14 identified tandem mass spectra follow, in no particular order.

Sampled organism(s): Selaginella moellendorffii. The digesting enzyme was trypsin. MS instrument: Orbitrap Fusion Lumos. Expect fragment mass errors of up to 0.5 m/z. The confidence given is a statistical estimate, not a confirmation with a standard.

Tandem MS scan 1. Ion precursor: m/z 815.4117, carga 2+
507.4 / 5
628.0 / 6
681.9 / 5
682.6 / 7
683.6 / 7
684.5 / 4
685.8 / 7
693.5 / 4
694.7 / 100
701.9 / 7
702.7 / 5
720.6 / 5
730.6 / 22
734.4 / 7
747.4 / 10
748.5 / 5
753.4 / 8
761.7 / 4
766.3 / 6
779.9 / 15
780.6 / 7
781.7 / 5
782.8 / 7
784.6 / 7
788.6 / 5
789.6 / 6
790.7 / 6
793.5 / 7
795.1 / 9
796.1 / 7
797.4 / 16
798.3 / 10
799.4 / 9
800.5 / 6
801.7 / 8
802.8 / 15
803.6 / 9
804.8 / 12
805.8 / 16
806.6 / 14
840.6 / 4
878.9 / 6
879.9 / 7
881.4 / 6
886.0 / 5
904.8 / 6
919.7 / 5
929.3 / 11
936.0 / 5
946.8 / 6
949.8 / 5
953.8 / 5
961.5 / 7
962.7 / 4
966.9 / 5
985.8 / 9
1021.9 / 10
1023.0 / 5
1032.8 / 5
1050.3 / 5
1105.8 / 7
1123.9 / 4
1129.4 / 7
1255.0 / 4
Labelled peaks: {"y12^2": 694.7, "a7": 797.4, "y6": 734.4, "y4": 507.4}
Ranked matches:
1) EIPEEQVANLMQTK | high
Chemical formula: C69H116N18O25S
Bonds covered: 3 of 13
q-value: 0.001

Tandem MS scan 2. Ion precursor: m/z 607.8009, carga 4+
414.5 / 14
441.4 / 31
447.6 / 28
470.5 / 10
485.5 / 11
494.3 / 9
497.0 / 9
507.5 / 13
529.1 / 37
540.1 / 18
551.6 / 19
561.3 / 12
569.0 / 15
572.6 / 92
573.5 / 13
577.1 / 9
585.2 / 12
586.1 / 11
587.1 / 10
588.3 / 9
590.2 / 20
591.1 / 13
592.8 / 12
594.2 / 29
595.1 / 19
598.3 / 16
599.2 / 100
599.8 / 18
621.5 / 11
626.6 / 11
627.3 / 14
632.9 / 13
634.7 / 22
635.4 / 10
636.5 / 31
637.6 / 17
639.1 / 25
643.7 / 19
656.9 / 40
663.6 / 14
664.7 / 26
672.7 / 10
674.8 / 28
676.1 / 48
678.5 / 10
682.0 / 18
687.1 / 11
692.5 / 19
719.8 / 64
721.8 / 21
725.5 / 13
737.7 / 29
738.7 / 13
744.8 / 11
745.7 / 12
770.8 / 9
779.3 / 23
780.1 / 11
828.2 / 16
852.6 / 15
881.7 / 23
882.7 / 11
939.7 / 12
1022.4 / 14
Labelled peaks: {"y10^2": 572.6, "y9^2": 529.1, "y5": 636.5, "y12^2": 664.7, "y5+i": 637.6, "y15^2": 852.6, "b13^2": 687.1, "b9^2": 494.3}
Ranked matches:
1) GTTHWAAFDNLASYGVTPVHQR | fairly high
Chemical formula: C109H158N32O32
Bonds covered: 6 of 21
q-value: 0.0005

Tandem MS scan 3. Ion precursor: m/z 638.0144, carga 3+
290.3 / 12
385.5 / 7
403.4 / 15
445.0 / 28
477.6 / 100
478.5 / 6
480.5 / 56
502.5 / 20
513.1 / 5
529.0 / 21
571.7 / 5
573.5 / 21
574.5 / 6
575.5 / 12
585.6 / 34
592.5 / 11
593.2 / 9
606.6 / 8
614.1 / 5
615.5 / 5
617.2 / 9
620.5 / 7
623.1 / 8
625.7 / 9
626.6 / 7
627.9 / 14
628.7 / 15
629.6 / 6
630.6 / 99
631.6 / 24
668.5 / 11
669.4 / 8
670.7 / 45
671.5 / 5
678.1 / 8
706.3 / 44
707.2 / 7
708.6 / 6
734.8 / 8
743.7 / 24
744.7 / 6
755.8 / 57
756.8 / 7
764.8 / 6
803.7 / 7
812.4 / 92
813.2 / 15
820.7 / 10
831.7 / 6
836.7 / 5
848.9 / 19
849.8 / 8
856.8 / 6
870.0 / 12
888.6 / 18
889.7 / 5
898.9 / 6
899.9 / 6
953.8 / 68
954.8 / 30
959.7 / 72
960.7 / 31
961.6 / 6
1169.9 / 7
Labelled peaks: {"y9^2": 477.6, "y6": 630.6, "b16^2": 812.4, "b9": 959.7, "y9": 953.8, "b15^2": 755.8, "b9^2": 480.5, "b13^2": 670.7, "b14^2": 706.3, "b11^2": 585.6, "b9+i": 960.7, "y9+i": 954.8, "b8^2": 445.0, "y6+i": 631.6, "y7": 743.7, "y5": 573.5, "b10^2": 529.0, "y4": 502.5, "b8": 888.6, "y3": 403.4, "y2": 290.3, "b6": 668.5, "y12^2": 623.1, "b11": 1169.9, "b7": 831.7, "y5+i": 574.5, "y15^2": 764.8, "y7+i": 744.7, "y8": 856.8, "b8+i": 889.7, "y10^2": 513.1, "y12-H2O^2": 614.1}
Ranked matches:
1) REVPGEYGAPILGAVLDR | high
Chemical formula: C85H138N24O26
Bonds covered: 12 of 17
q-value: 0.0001

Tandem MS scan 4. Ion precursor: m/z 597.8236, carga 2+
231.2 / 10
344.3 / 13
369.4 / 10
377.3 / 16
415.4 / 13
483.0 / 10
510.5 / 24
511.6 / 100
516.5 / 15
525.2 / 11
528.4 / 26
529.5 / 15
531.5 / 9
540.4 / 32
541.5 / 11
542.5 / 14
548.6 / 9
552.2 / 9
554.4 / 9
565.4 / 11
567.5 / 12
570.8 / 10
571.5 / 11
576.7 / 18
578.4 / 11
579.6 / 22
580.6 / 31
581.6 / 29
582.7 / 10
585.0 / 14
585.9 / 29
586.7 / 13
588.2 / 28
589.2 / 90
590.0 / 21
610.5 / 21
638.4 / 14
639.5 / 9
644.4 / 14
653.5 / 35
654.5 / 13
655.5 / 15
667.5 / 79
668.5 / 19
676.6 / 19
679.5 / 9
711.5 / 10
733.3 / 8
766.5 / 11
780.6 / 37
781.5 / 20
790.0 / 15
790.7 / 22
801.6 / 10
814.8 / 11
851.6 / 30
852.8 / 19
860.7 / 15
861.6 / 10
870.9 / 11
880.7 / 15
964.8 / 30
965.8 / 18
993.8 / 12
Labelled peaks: {"prec-H2O^2": 589.2, "y7": 667.5, "y8": 780.6, "y9": 851.6, "y10": 964.8, "b5": 528.4, "b5-H2O": 510.5, "y6": 610.5, "y8+i": 781.5, "y9+i": 852.8, "y7+i": 668.5, "y10+i": 965.8, "b3": 344.3, "b4": 415.4, "b6-H2O": 567.5, "y10^2": 483.0, "b2": 231.2}
Ranked matches:
1) TELALGGTFASK | fairly high
Chemical formula: C53H87N13O18
Bonds covered: 5 of 11
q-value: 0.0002

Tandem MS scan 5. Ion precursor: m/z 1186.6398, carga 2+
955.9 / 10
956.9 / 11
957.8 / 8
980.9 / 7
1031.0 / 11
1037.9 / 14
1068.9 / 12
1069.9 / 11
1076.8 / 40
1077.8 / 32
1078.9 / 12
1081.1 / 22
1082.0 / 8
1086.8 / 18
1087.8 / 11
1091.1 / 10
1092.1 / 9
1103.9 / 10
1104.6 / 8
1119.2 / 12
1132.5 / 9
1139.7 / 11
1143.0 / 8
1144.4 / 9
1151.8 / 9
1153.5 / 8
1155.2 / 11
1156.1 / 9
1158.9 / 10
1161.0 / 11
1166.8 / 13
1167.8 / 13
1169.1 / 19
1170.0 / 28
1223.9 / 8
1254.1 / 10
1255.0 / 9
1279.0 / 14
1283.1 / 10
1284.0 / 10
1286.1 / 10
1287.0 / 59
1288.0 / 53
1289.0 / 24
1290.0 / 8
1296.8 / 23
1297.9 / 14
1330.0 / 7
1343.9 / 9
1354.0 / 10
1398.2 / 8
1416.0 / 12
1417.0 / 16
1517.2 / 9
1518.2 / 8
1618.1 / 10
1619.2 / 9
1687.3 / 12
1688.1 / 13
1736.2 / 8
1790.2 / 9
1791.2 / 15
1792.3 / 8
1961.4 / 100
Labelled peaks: {"y12": 1287.0, "y12+i": 1288.0, "y10": 1076.8, "y10+i": 1077.8, "b13": 1296.8, "b11": 1086.8, "b13+i": 1297.9, "b13-H2O": 1279.0, "y13": 1416.0, "b11-H2O": 1068.9, "b11+i": 1087.8, "y15": 1618.1, "y14": 1517.2, "y15+i": 1619.2, "y17": 1790.2, "y14+i": 1518.2, "y13-H2O": 1398.2, "y19^2": 980.9}
Ranked matches:
1) VISLGIGDTTEPIPEVITTAM(+15.99)AK | fairly high
Chemical formula: C104H178N24O36S
Bonds covered: 7 of 22
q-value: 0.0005

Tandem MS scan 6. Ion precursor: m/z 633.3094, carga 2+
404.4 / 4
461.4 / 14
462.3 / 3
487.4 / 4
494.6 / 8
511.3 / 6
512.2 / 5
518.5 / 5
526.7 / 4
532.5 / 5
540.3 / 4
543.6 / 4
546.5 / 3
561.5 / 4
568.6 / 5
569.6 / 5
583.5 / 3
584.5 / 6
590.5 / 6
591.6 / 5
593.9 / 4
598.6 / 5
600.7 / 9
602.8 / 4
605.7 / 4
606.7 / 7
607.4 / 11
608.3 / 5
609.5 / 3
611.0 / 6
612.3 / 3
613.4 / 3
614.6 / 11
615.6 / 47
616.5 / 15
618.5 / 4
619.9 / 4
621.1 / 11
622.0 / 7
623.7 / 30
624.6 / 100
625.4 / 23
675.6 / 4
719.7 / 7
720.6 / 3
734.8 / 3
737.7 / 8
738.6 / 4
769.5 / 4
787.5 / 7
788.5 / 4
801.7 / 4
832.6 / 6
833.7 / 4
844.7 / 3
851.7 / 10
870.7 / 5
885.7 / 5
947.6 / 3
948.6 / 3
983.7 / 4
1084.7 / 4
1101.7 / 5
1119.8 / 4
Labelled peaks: {"y5": 461.4, "y6-NH3": 607.4, "y8": 851.7, "y7": 737.7, "b8-H2O": 787.5, "y7-H2O": 719.7, "b6-H2O": 511.3, "b12-H2O": 1101.7, "y6-NH3+i": 608.3, "y4": 404.4, "y7+i": 738.6, "y9-H2O": 947.6, "y5+i": 462.3}
Ranked matches:
1) EGGGNNIYGSAVK | high
Chemical formula: C53H84N16O20
Bonds covered: 4 of 12
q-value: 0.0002

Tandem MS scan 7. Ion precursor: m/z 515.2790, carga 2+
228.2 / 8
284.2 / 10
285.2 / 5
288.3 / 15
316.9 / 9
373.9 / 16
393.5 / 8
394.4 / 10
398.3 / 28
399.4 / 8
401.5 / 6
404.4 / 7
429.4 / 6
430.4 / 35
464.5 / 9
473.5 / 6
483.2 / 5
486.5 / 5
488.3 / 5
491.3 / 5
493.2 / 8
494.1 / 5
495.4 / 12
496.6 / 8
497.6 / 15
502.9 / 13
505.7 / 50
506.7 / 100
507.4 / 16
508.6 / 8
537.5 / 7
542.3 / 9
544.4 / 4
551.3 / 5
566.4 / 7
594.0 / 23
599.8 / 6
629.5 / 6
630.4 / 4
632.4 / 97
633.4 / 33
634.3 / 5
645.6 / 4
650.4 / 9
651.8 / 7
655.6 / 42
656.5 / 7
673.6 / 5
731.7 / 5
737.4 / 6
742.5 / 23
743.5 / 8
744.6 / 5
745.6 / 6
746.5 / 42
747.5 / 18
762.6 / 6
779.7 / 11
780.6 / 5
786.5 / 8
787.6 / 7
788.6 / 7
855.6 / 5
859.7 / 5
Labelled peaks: {"prec-H2O^2": 506.7, "y6": 632.4, "y7": 746.5, "y8^2": 430.4, "y6+i": 633.4, "b4": 398.3, "y7+i": 747.5, "y7^2": 373.9, "b5": 495.4, "b3": 284.2, "y6^2": 316.9, "y4": 464.5, "y2-H2O": 228.2, "y3": 393.5, "b4+i": 399.4, "b6": 566.4, "b9": 855.6}
Ranked matches:
1) GLLNPAAM(+15.99)AR | high
Chemical formula: C43H76N14O13S
Bonds covered: 7 of 9
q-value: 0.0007

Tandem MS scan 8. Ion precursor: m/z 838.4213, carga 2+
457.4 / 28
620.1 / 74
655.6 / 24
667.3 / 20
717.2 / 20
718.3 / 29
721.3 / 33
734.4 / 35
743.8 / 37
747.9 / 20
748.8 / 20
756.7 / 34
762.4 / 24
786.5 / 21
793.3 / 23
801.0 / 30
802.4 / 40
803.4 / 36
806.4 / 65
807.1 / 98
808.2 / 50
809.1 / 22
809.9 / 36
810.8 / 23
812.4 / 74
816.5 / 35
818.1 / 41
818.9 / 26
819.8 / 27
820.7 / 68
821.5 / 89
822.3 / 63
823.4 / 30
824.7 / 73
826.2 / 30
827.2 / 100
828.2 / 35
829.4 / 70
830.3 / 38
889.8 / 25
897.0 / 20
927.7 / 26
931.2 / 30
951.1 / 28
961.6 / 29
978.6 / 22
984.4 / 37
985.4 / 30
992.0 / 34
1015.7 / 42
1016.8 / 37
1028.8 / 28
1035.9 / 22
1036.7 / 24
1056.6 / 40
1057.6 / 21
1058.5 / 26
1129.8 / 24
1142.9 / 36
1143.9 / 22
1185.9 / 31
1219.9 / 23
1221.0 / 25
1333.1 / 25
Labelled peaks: {"y5": 620.1, "prec-H2O^2": 829.4, "y8": 1015.7, "b9": 1056.6, "y6": 721.3, "y4": 457.4, "b9+i": 1057.6}
Ranked matches:
1) FPVFGLFM(+15.99)TYPGQR | fairly high
Chemical formula: C81H114N18O19S
Bonds covered: 4 of 13
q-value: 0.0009

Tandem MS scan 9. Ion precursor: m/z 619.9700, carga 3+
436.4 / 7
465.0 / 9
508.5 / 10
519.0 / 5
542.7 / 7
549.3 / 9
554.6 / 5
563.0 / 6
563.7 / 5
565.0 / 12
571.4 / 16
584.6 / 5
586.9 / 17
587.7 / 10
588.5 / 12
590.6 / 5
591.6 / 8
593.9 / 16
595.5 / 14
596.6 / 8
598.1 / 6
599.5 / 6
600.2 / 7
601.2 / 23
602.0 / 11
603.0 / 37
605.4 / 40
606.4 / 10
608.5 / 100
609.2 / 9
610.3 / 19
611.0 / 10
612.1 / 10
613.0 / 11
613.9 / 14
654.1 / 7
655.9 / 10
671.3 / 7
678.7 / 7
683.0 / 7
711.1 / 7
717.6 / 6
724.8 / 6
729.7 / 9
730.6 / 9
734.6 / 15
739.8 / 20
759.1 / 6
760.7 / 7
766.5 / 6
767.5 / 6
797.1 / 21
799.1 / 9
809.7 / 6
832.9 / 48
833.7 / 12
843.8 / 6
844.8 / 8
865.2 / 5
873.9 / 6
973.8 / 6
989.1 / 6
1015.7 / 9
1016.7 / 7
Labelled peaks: {"y17^2": 832.9, "y7": 605.4, "y18^3": 601.2, "y16^2": 797.1, "y15^2": 739.8, "y12^2": 565.0, "y7+i": 606.4, "y11^2": 508.5, "b13^2": 655.9, "b17^2": 799.1, "y10^2": 465.0, "y9^2": 436.4, "b11^2": 563.0}
Ranked matches:
1) GHADHVLISGHEGGTGASR | high
Chemical formula: C76H120N28O27
Bonds covered: 12 of 18
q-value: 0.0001

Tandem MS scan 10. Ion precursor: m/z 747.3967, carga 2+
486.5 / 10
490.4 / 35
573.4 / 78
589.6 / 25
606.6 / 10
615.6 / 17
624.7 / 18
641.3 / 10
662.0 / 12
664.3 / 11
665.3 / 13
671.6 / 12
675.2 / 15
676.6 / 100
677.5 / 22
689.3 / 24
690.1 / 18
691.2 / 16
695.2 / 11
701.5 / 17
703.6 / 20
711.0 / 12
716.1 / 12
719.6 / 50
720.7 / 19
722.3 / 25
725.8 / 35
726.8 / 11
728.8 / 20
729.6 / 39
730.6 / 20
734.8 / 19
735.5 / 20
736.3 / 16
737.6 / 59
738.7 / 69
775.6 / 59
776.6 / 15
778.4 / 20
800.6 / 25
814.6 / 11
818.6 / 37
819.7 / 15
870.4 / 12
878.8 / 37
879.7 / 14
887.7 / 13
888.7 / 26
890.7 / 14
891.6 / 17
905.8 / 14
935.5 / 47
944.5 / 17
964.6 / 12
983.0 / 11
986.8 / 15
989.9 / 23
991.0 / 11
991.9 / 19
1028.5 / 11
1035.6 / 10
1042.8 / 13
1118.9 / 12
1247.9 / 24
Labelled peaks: {"y6": 676.6, "prec-H2O^2": 738.7, "y7": 775.6, "b6": 719.6, "b7": 818.6, "y4": 490.4, "y8": 888.7, "y5": 589.6, "b7-H2O": 800.6, "y11": 1247.9, "y6+i": 677.5, "b6+i": 720.7, "y11^2": 624.7, "b6-H2O": 701.5, "y7+i": 776.6, "b7+i": 819.7, "b9-H2O": 986.8, "b8": 905.8, "b8-H2O": 887.7, "y10": 1118.9, "b5": 606.6}
Ranked matches:
1) FVEETLVSVDSIR | high
Chemical formula: C66H108N16O23
Bonds covered: 7 of 12
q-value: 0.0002

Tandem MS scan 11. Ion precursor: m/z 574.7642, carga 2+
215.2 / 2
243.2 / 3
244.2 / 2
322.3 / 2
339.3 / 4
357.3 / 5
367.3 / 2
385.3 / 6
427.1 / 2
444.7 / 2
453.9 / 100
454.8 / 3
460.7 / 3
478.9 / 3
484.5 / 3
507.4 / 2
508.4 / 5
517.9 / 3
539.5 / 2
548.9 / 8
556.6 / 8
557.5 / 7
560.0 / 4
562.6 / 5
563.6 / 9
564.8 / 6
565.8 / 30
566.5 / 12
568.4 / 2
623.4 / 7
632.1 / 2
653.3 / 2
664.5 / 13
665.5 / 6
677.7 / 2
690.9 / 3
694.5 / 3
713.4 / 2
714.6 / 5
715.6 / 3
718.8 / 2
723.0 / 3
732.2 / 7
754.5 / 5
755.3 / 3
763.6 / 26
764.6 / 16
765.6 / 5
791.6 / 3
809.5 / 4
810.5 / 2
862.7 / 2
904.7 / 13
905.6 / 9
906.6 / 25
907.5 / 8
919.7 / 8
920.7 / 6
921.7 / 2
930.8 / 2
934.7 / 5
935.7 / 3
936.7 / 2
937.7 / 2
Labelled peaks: {"y8^2": 453.9, "prec-H2O^2": 565.8, "y8": 906.6, "y8+i": 907.5, "b2": 243.2, "y6": 694.5, "a2": 215.2}
Ranked matches:
1) ELPDADDAFR | high
Chemical formula: C49H73N13O19
Bonds covered: 2 of 9
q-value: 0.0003

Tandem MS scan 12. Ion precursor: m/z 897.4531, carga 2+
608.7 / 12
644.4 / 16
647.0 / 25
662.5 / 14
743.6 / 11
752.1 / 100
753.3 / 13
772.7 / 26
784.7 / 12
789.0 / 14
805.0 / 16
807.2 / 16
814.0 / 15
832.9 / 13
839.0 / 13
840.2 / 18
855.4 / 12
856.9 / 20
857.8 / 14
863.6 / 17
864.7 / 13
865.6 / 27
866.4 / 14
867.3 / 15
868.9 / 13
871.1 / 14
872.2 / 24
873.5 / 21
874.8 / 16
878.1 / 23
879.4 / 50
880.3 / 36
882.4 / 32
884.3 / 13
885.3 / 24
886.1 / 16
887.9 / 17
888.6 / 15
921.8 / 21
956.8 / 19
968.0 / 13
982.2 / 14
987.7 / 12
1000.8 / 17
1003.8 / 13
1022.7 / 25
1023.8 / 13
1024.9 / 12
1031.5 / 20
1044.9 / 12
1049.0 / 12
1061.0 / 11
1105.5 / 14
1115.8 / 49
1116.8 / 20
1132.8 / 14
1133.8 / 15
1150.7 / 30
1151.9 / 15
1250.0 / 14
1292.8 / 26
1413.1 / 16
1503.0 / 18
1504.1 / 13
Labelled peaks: {"y11": 1150.7, "b8": 772.7, "y10": 1022.7, "y9": 921.8, "b9": 873.5, "b7": 644.4, "prec-H2O^2": 888.6, "y12": 1250.0, "y11-H2O": 1132.8, "y10+i": 1023.8}
Ranked matches:
1) SGLTDAVQTGLGEIM(+15.99)GTK | fairly high
Chemical formula: C74H128N20O29S
Bonds covered: 4 of 17
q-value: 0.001

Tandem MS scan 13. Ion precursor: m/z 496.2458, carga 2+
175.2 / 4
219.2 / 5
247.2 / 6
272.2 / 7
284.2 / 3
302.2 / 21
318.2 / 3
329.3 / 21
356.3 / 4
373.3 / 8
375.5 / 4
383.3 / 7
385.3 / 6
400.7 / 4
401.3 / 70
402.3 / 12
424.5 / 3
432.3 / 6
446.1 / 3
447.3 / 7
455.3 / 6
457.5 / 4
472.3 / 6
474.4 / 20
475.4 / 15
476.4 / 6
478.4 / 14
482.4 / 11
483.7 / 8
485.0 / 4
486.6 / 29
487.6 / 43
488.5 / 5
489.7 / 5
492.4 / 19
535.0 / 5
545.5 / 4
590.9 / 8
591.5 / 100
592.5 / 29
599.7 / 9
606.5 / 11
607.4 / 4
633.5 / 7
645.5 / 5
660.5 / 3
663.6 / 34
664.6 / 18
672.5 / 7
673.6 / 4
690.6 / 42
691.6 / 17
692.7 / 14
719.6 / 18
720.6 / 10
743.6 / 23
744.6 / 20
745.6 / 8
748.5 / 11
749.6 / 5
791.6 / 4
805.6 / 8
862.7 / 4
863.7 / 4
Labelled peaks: {"y5": 591.5, "b4": 401.3, "prec-H2O^2": 487.6, "y6": 690.6, "y5+i": 592.5, "b3": 302.2, "y3": 329.3, "y4-H2O": 474.4, "y4": 492.4, "y6+i": 691.6, "b4+i": 402.3, "b5-H2O": 482.4, "a4": 373.3, "b4-H2O": 383.3, "y6-H2O": 672.5, "a5": 472.3, "b6-H2O": 645.5, "y6-H2O+i": 673.6, "y1": 175.2, "b3-H2O": 284.2}
Ranked matches:
1) DGEVVYPGR | high
Chemical formula: C43H66N12O15
Bonds covered: 5 of 8
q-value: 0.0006

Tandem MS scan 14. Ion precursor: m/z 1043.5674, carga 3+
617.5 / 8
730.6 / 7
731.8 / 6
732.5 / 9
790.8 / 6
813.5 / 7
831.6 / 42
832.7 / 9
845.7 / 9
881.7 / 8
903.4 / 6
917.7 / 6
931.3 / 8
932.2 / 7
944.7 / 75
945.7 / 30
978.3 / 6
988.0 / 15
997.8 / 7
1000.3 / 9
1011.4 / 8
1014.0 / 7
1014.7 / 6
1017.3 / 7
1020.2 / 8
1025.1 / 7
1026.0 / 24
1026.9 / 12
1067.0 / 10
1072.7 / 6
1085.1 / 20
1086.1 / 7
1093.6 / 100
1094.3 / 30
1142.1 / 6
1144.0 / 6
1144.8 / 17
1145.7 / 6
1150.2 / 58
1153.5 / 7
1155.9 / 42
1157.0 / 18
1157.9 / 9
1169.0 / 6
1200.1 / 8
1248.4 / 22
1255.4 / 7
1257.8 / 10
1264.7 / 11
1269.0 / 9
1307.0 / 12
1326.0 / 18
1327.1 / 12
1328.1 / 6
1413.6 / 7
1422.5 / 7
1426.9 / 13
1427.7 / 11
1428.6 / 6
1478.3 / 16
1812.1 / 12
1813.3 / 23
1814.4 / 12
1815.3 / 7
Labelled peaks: {"y8 or b9": 944.7, "y7 or b8": 831.6, "y10": 1155.9, "y10+i": 1157.0, "y12": 1326.0, "b28^2": 1478.3, "y12+i": 1327.1, "y11": 1269.0, "b7": 732.5, "y5": 617.5, "b18^2": 931.3, "y6": 730.6}
Ranked matches:
1) AFAEALEVIPYTLAENAGLNPITIVTELR | fairly high
Chemical formula: C143H230N34O44
Bonds covered: 7 of 28
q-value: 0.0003